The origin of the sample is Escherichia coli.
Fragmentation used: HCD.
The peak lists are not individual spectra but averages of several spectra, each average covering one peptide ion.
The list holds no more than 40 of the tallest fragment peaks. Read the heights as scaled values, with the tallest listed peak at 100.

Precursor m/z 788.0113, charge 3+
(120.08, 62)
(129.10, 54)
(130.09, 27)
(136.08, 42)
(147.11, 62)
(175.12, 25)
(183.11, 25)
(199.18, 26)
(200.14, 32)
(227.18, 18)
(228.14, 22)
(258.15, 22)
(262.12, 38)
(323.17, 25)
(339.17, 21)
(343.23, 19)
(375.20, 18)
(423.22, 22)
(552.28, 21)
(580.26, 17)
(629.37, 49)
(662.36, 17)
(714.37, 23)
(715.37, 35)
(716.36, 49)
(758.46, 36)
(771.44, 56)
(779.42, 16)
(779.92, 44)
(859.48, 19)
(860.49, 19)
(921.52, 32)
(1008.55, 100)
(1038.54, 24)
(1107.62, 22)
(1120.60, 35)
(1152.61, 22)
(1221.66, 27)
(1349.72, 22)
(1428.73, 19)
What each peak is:
147.11,y1 +K
629.37,y6
129.10,y1-H2O
130.09,y1-NH3
200.14,y2-H2O
258.15,y5-NH3²⁺
136.08,immonium Y
Best match: TGDNNWQVYTQDSSDPNSIAK, carrying a sodium ion in place of a proton (+21.982 Da) at an undetermined site 60%